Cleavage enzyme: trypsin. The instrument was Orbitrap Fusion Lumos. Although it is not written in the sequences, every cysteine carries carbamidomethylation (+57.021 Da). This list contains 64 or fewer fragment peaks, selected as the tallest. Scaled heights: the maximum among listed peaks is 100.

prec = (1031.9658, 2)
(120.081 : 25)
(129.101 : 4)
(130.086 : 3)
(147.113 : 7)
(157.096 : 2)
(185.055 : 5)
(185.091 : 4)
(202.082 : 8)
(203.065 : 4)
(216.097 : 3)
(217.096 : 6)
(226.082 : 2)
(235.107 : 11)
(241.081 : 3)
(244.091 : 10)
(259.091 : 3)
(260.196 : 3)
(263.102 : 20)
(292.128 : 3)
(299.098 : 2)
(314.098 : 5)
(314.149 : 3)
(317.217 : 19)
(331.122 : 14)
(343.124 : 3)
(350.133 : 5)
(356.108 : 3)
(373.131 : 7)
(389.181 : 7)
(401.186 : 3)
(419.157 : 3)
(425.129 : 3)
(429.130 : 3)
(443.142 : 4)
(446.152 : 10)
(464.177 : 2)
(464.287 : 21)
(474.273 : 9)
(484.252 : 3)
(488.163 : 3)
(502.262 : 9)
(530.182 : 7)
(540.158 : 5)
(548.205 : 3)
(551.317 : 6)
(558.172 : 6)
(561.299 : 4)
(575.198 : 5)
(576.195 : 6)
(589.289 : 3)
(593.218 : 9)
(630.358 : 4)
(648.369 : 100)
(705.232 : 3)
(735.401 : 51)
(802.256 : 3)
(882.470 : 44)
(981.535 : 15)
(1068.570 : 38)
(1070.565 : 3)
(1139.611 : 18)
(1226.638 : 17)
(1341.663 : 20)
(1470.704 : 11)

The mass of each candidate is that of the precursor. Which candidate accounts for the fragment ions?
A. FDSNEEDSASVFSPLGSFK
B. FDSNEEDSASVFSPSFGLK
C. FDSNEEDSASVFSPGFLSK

B fits best.

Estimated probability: 99%
Annotated peaks:
648.369,y6+
735.401,y7+
882.470,y8+
1068.570,y10+
120.081,imm F
464.287,y4+
1341.663,y13+
263.102,b2+
317.217,y3+
1139.611,y11+
1226.638,y12+
981.535,y9+
331.122,SNE internal
235.107,a2+
1470.704,y14+
446.152,DSNE internal
244.091,NE internal
502.262,PSFGL internal
593.218,b5+
202.082,SN internal
389.181,PSFG internal
147.113,y1+
551.317,y5+
576.195,b5-NH3+
350.133,b3+
185.055,DS-H2O internal
129.101,y1-H2O+
185.091,SP internal
630.358,y6-H2O+
203.065,DS internal
561.299,y11-H2O++
130.086,y1-NH3+
241.081,EE-H2O internal
259.091,EE internal
488.163,NEED internal
705.232,b6-NH3+
216.097,NE-CO internal
292.128,SFG internal
260.196,y2+
157.096,SP-CO internal
226.082,NE-H2O internal
464.177,b4+